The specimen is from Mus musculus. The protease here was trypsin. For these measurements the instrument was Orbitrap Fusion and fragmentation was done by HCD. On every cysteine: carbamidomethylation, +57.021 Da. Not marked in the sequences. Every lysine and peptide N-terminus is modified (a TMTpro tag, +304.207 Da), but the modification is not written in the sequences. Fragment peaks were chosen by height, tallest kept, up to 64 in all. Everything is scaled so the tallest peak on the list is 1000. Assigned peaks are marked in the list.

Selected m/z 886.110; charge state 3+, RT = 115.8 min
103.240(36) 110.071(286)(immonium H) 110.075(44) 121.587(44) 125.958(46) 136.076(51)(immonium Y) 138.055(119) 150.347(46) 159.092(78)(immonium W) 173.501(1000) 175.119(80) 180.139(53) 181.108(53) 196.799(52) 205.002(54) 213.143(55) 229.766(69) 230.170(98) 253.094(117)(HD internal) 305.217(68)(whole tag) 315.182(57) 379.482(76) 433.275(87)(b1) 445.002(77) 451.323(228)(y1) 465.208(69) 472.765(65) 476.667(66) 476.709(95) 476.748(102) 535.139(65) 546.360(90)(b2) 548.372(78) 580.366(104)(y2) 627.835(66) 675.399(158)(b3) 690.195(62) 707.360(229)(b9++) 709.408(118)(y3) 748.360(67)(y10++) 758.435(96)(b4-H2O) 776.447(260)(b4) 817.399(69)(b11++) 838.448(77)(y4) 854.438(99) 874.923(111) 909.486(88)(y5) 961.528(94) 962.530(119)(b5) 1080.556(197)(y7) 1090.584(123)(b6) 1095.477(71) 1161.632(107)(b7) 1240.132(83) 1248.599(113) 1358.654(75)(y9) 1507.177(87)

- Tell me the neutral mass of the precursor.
  2655.308 Da, which is the difference m/z − 1.00728 multiplied by 3.

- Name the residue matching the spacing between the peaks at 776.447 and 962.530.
  The gap equals 186.083 and corresponds to tryptophan (W), which has a residue mass of 186.079.

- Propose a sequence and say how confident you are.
  QLETWQAHDYGNAEEEK - 0.99

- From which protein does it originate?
  Midasin (Mdn1, A2ANY6), residues 5284 to 5300.

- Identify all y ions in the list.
  y1, y2, y3, y4, y5, y7, y9 and y10.